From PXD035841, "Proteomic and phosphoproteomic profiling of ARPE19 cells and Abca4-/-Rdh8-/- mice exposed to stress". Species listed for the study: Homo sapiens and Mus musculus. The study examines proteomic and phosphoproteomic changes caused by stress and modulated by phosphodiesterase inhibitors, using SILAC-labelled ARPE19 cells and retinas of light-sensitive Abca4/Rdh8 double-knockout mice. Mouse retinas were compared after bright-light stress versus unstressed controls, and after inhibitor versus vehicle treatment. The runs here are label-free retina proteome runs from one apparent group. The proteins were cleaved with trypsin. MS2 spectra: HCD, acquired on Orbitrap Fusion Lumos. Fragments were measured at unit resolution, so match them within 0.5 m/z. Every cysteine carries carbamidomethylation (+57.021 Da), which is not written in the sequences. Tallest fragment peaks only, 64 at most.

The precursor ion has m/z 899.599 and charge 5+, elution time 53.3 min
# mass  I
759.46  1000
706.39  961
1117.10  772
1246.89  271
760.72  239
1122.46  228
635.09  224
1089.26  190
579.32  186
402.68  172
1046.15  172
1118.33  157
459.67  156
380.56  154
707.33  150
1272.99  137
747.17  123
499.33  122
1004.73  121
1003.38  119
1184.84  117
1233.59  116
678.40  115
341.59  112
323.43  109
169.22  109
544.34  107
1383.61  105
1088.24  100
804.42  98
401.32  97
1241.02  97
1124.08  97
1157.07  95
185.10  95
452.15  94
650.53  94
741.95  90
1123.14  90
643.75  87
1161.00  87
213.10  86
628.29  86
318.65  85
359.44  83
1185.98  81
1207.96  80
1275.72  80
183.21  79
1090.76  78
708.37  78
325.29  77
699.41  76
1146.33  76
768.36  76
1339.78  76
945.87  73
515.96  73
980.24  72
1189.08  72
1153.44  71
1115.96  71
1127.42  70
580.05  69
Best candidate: RADYEAPPQEAGVQCSCQHHAVWEEAQETLAADPTCPER
Probability: 0.90
PTMs: only the fixed ones | Calculated mass: 4492.9495 Da | Explained intensity: 38% | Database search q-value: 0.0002 | Measured neutral mass: 4492.959 Da | Residues the ladder does not order: R1-A6, P7-E10, A11-G12, V13-V22, E24-A26, E28-A32, P34-C36, P37-R39
Assigned peaks: [(401.32, "y3"), (759.46, "y6"), (380.56, "y6++"), (706.39, "b6"), (579.32, "b10++"), (643.75, "b12++"), (1246.89, "b22++"), (1339.78, "b23++"), (1003.38, "b26+++"), (1046.15, "b27+++"), (1207.96, "b32+++"), (544.34, "y4-NH3"), (325.29, "b3-H2O"), (678.40, "a6"), (707.33, "b6 M+1")]